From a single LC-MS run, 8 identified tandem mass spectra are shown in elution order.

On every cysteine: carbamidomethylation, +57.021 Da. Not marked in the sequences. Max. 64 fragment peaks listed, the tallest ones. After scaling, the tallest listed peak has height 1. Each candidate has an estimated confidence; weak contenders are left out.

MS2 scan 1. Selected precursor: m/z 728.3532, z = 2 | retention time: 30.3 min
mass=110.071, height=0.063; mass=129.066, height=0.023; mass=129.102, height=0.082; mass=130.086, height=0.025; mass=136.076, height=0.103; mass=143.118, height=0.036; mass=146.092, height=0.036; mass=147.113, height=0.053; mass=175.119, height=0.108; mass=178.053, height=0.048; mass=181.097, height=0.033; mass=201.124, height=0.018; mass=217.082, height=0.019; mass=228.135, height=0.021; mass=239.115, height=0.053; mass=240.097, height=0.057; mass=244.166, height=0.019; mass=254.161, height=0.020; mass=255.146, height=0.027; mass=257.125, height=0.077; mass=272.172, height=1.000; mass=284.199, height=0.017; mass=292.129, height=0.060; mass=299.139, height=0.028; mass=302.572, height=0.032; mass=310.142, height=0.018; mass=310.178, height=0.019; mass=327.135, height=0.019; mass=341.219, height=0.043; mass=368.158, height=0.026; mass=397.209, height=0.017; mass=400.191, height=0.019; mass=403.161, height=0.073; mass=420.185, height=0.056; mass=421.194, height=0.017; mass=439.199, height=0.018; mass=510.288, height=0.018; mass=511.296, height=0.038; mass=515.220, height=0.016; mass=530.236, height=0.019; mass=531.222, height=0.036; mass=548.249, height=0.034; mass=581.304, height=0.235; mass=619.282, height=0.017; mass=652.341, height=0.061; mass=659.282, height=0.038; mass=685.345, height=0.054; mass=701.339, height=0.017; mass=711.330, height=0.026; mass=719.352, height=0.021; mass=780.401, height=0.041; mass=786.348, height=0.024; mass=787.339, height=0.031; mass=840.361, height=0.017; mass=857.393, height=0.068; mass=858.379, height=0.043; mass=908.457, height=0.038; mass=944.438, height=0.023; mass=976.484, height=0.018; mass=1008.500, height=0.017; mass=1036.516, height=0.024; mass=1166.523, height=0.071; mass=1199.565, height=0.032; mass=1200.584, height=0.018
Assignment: QQYQQQAPPDPR (firm)
Mods: none
Theoretical neutral mass: 1454.6902 Da
Source protein: Uncharacterized protein (GEV33_007797, A0A8J6HIJ5)
Residues whose order the peaks leave open: P8-D10
Matched peaks: 272.172 y2, 581.304 y5, 175.119 y1, 136.076 imm. Y, 257.125 b2, 403.161 b3-17, 1166.523 b10-18, 857.393 b7-18, 652.341 y6, 292.129 internal QY, 240.097 b2-17, 420.185 b3, 239.115 b2-18, 858.379 b7-17, 780.401 y7, 659.282 b5-17, 908.457 y8, 531.222 b4-17, 548.249 b4, 787.339 b6-17, 255.146 y2-17, 786.348 b6-18, 1036.516 y9, 719.352 parent-18^2, 254.161 y2-18, 530.236 b4-18, 310.142 internal PPD

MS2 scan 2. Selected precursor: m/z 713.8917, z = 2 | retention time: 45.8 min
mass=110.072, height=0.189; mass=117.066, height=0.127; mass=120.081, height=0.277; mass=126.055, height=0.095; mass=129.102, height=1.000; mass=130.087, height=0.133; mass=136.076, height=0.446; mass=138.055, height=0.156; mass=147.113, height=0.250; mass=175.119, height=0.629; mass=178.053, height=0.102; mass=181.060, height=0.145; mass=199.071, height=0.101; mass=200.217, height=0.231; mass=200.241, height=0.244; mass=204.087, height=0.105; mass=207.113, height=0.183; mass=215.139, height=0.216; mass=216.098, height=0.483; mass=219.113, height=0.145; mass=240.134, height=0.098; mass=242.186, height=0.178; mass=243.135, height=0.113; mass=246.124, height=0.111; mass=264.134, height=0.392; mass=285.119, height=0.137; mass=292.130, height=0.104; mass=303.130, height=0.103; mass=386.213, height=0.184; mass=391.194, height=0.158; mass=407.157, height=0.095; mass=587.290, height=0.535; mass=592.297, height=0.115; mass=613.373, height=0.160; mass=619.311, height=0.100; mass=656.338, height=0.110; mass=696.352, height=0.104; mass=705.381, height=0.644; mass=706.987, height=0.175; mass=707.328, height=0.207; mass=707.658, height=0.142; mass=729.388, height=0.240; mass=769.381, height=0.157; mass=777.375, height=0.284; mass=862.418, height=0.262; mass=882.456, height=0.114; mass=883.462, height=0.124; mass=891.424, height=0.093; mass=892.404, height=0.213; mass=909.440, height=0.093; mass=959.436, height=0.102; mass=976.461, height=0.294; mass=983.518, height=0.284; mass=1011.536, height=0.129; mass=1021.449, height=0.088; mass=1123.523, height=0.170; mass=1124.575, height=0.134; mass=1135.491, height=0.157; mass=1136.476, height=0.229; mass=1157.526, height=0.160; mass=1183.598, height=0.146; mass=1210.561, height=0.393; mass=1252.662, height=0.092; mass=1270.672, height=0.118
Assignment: RLEEQLNQLQR (good)
Mods: none
Theoretical neutral mass: 1425.7688 Da
Source protein: Delta(24)-sterol reductase (GEV33_004047, A0A8J6HQ33)
Residues whose order the peaks leave open: L2-Q5, L6-N7, Q8-Q10
Matched peaks: 705.381 parent-17^2, 175.119 y1, 883.462 b7, 1270.672 y10, 656.338 b5, 1252.662 b10
Probably mixed in: SQSFNFQGGSPNR [z=2] - 216.098 b2, 303.130 b3, 386.213 y3, 587.290 y6, 862.418 y8, 976.461 y9, 1123.523 y10, 1210.561 y11

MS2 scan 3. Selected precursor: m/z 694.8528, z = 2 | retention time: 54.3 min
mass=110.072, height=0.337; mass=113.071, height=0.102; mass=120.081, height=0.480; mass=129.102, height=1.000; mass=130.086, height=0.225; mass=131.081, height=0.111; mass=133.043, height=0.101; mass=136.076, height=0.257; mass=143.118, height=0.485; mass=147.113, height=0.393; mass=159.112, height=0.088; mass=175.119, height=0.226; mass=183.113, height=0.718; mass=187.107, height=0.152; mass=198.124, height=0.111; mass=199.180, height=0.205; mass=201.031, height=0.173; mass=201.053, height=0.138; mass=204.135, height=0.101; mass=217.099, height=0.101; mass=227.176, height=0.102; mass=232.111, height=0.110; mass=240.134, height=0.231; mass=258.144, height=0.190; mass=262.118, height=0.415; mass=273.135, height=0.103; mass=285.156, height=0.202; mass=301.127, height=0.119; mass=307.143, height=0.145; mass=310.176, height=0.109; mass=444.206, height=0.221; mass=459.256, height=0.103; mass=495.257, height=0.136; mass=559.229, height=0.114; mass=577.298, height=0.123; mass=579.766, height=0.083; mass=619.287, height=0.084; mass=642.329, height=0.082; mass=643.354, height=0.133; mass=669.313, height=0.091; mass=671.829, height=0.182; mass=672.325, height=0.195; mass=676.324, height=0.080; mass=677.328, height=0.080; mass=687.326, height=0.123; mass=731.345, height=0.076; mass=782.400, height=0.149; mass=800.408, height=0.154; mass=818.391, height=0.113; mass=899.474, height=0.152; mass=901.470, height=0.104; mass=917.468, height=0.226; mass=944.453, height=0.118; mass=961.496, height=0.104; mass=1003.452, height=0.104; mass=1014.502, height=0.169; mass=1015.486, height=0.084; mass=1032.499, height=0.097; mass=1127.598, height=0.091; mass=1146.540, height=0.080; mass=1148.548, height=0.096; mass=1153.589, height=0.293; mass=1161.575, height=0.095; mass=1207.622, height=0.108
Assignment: FNLDVIKDHCK (firm)
Mods: only the fixed ones
Theoretical neutral mass: 1387.6918 Da
Source protein: Selenoprotein F (GEV33_013293, A0A8J6L7H6)
Residues whose order the peaks leave open: F1-N2
Matched peaks: 129.102 y1-18, 120.081 imm. F, 262.118 b2, 147.113 y1, 110.072 imm. H, 130.086 y1-17, 444.206 y3, 1014.502 y8, 800.408 y6, 899.474 y7, 782.400 y6-18, 307.143 y2, 687.326 y5, 559.229 y4, 133.043 imm. C(cam), 669.313 y5-18, 1127.598 y9

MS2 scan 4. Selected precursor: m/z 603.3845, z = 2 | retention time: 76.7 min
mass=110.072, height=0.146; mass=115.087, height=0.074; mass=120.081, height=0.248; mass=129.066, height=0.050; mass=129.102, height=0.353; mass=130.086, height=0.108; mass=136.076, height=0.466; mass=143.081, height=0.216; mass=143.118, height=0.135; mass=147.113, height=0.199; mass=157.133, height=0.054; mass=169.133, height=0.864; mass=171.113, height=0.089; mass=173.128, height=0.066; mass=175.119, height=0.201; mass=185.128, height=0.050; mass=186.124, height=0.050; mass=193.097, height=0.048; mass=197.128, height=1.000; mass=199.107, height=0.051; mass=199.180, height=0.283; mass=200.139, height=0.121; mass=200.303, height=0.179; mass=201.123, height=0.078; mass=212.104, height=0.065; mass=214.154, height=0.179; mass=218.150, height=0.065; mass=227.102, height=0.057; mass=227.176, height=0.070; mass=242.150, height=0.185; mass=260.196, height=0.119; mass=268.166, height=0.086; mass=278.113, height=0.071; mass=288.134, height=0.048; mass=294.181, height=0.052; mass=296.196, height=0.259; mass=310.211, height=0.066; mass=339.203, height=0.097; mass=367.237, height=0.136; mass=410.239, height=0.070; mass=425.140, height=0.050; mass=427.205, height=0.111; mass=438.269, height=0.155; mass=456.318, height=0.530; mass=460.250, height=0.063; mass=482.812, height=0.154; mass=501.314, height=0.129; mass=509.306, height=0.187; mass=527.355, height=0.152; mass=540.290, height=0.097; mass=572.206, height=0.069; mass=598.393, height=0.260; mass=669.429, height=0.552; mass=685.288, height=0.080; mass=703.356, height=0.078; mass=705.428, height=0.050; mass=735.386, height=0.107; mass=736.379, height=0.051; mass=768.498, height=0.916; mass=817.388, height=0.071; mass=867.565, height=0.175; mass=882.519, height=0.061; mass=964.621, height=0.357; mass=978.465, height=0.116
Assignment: AAVPVVAAAPVIK (firm)
Mods: none
Theoretical neutral mass: 1204.7543 Da
Source protein: Uncharacterized protein (GEV33_003131, A0A8J6HRX7)
Residues whose order the peaks leave open: P10-V11
Matched peaks: 768.498 y8, 669.429 y7, 456.318 y4, 964.621 y10, 129.102 y1-18, 598.393 y6, 296.196 internal VPV, 143.081 b2, 147.113 y1, 509.306 internal PVVAAA, 242.150 b3, 214.154 a3, 867.565 y9, 438.269 b5, 482.812 y10^2, 527.355 y5, 367.237 internal AVPV, 260.196 y2, 130.086 y1-17, 339.203 b4, 268.166 internal AVP, 115.087 a2, 310.211 internal PVI

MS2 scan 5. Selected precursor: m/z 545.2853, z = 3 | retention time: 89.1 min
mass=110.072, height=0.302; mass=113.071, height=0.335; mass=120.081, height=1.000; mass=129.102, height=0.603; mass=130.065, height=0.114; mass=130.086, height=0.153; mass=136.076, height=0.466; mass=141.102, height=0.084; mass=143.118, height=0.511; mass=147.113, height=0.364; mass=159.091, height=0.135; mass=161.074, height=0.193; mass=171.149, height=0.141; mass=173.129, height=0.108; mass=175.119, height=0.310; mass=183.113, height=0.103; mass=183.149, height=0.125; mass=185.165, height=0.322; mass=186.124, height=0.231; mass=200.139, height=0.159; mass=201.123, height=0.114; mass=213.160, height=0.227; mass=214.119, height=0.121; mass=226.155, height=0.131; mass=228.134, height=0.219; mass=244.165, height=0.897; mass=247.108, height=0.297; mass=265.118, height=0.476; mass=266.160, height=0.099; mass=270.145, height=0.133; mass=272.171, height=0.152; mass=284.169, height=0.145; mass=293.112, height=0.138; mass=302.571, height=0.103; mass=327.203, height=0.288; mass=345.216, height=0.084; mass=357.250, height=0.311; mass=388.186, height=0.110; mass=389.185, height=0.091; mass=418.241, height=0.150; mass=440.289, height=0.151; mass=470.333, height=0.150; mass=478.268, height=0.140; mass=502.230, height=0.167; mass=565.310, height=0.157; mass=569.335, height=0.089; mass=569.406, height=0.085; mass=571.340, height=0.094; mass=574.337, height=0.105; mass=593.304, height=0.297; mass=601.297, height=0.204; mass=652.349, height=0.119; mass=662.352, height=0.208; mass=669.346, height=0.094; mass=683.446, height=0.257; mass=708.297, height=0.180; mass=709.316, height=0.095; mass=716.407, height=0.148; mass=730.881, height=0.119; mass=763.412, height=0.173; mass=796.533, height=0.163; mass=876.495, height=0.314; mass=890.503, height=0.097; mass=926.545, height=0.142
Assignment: GMEDKFPLFTAIHK (good)
Mods: none
Theoretical neutral mass: 1632.8334 Da
Source protein: Glycerol-3-phosphate dehydrogenase [NAD(+)] (GEV33_012823, A0A8J6H8F0)
Residues whose order the peaks leave open: G1-F6, P7-L8, T10-I12
Matched peaks: 120.081 imm. F, 129.102 y1-18, 147.113 y1, 110.072 imm. H, 161.074 a2, 708.297 b6, 130.086 y1-17, 716.407 y6, 284.169 y2, 926.545 y8, 266.160 y2-18, 569.335 y5

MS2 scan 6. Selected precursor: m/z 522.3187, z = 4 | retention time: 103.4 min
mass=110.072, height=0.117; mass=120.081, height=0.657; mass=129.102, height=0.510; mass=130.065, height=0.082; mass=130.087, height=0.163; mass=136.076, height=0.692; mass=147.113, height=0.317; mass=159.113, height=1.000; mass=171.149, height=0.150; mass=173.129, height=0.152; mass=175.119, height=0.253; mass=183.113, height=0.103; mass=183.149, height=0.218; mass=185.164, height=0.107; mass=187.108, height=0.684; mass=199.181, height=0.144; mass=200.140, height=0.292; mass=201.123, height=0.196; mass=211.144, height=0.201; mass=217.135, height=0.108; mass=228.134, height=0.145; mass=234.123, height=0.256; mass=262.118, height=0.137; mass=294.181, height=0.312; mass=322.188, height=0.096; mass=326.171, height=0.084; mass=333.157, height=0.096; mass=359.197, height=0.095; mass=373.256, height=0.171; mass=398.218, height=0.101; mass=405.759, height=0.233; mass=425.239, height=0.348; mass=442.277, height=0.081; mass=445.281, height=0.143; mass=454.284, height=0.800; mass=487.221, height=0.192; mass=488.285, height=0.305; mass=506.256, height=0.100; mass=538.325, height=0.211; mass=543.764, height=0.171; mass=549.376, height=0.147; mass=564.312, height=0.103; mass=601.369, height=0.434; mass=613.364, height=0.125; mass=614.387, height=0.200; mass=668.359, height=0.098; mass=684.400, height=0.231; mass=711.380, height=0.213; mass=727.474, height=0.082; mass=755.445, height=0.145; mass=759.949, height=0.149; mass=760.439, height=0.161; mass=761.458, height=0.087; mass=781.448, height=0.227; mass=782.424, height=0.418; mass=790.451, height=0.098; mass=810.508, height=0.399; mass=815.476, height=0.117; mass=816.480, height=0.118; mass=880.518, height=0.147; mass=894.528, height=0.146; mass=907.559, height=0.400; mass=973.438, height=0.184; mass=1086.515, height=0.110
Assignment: SVVPLKDVDLLPPIIKPDK (good)
Mods: none
Theoretical neutral mass: 2085.2449 Da
Source protein: MICOS complex subunit MIC60 (GEV33_005473, A0A8J6HN59)
Residues whose order the peaks leave open: S1-V2, V3-K6, D7-L11, P13-D18
Matched peaks: 159.113 a2, 454.284 y8^2, 187.108 b2, 129.102 y1-18, 907.559 y8, 810.508 y7, 147.113 y1, 488.285 y13^3, 405.759 y7^2, 130.087 y1-17, 549.376 internal PPIIK, 445.281 y8-18^2, 668.359 internal PLKDVD

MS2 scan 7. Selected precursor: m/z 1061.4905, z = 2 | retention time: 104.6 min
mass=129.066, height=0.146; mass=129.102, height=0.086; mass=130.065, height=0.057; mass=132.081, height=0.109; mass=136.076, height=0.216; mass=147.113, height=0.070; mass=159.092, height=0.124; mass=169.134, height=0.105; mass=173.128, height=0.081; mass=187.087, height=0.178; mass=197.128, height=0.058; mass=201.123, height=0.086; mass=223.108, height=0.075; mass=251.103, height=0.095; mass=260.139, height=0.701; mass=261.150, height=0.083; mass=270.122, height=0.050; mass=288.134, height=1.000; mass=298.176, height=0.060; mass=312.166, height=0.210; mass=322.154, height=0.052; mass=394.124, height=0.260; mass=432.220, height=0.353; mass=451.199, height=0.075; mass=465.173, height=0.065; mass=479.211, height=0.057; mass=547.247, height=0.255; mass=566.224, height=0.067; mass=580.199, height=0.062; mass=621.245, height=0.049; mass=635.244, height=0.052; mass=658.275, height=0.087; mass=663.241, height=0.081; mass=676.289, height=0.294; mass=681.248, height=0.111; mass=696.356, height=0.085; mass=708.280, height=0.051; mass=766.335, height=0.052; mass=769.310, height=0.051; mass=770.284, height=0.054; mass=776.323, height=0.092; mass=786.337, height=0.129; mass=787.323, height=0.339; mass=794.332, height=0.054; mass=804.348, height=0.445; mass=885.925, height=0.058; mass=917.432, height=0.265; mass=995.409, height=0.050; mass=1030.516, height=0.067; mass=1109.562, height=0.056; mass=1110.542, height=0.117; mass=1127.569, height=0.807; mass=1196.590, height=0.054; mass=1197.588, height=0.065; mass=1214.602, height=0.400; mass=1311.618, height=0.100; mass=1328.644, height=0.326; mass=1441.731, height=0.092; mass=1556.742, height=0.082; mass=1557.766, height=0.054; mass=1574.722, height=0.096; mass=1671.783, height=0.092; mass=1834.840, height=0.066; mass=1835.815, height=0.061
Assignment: TWYDDLNSPLIQEDGNNK (firm)
Mods: none
Theoretical neutral mass: 2120.9651 Da
Source protein: SHSP domain-containing protein (GEV33_008110, A0A8J6HHD5)
Residues whose order the peaks leave open: T1-W2, G15-N17
Matched peaks: 288.134 b2, 1127.569 y10, 260.139 a2, 804.348 y7, 1214.602 y11, 432.220 y4, 787.323 y7-17, 1328.644 y12, 676.289 y6, 917.432 y8, 394.124 internal YDD, 547.247 y5, 136.076 imm. Y, 786.337 y7-18, 159.092 imm. W, 1110.542 y10-17, 681.248 b5, 1311.618 y12-17, 1671.783 y15, 1441.731 y13, 776.323 b6-18, 658.275 y6-18, 129.102 y1-18, 696.356 internal PLIQED, 1556.742 y14, 663.241 b5-18, 451.199 b3, 147.113 y1, 1030.516 y9, 566.224 b4, 1834.840 y16, 1197.588 y11-18 13C, 298.176 internal SPL, 1109.562 y10-18, 794.332 b6, 1196.590 y11-18, 766.335 a6, 995.409 b8, 270.122 b2-18

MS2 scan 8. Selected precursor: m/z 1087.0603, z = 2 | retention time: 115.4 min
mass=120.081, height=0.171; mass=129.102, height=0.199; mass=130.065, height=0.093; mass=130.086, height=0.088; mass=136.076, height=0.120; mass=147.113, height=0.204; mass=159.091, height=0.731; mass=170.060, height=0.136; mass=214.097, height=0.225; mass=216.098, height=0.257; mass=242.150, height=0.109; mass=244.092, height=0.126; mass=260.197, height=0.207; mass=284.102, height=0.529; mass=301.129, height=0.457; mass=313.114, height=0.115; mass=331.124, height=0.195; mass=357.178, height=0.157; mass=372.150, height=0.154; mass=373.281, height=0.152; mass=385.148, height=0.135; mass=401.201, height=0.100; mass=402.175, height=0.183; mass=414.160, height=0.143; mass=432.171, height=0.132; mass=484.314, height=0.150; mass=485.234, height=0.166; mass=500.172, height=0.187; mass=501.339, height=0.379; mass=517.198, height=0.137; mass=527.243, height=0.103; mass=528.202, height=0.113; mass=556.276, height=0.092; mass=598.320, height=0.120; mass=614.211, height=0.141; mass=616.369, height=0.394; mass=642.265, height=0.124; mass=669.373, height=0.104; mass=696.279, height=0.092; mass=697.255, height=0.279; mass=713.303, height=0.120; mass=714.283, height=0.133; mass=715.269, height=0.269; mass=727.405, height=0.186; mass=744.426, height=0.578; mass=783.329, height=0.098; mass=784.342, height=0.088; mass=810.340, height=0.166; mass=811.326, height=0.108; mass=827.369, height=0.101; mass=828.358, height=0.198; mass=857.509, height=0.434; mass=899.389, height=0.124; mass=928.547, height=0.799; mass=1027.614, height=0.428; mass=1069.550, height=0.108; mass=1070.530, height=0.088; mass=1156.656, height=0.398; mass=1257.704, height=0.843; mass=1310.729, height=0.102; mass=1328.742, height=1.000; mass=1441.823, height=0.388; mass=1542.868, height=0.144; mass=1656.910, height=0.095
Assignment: WNTDNTLATEVAIQDQLLK (firm)
Mods: none
Theoretical neutral mass: 2172.1063 Da
Source protein: Voltage-dependent anion-selective channel (GEV33_012899, A0A8J6H801)
Residues whose order the peaks leave open: W1-N2
Matched peaks: 1328.742 y12, 1257.704 y11, 928.547 y8, 159.091 imm. W, 744.426 y6, 284.102 b2-17, 301.129 b2, 857.509 y7, 1027.614 y9, 1156.656 y10, 616.369 y5, 1441.823 y13, 501.339 y4, 715.269 b6-17, 216.098 internal NT, 260.197 y2, 147.113 y1, 129.102 y1-18, 828.358 b7-17, 331.124 internal NTD, 500.172 b4-17, 402.175 b3, 485.234 internal IQDQ, 357.178 internal IQD, 372.150 internal QDQ, 373.281 y3, 484.314 y4-17, 1542.868 y14, 385.148 b3-17, 714.283 b6-18, 432.171 internal TDNT, 244.092 internal QD, 899.389 b8-17, 313.114 internal NTD-18, 242.150 internal IQ, 1310.729 y12-18, 827.369 b7-18, 401.201 internal ATEV, 1656.910 y15, 130.086 y1-17

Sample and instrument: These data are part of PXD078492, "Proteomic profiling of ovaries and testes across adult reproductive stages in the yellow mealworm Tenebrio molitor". The sample comes from Tenebrio molitor. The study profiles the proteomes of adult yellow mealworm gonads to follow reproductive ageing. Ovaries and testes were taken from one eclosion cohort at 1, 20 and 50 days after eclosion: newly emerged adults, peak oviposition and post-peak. Sample conditions: material: ovary; time: 1 days post-eclosion. Digest: trypsin. Acquisition: HCD on Q Exactive HF.